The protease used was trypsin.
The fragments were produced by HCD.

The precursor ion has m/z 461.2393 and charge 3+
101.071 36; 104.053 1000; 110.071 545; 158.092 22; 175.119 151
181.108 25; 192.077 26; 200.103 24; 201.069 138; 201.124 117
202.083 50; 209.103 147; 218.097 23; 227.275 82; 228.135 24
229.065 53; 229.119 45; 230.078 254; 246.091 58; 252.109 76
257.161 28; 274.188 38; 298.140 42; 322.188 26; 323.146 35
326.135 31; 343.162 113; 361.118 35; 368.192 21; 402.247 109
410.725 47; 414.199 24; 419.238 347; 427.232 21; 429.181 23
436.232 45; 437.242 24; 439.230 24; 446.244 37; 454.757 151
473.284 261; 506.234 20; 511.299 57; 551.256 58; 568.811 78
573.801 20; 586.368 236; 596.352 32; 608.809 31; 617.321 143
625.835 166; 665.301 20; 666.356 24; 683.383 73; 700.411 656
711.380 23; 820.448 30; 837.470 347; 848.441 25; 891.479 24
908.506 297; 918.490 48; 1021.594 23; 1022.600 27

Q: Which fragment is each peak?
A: 175.12: y1, 274.19: y2, 402.25: y3, 473.28: y4, 586.37: y5, 700.41: y6, 837.47: y7, 419.24: y7(2+), 908.51: y8, 454.76: y8(2+), 1021.59: y9, 511.30: y9(2+), 568.81: y10(2+), 625.84: y11(2+), 246.09: b2, 361.12: b3, 158.09: y1-17, 257.16: y2-17, 683.38: y6-17, 820.45: y7-17, 410.73: y7-17(2+), 891.48: y8-17, 446.24: y8-17(2+), 617.32: y11-17(2+), 229.07: b2-17, 218.10: a2, 181.11: AH-28 internal, 200.10: AQ internal, 201.12: DI-28 internal, 202.08: ND-28 internal, 209.10: AH internal, 228.14: NL internal, 229.12: DI internal, 230.08: ND internal, 252.11: HN internal, 322.19: IAH internal, 323.15: AHN internal, 343.16: NDI internal, 414.20: NDIA internal, 427.23: NLAQ internal, 436.23: IAHN internal, 101.07: Q immonium, 104.05: M immonium, 110.07: H immonium, 1022.60: y9 M+1

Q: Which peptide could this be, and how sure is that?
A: MNDIAHNLAQVR (0.99)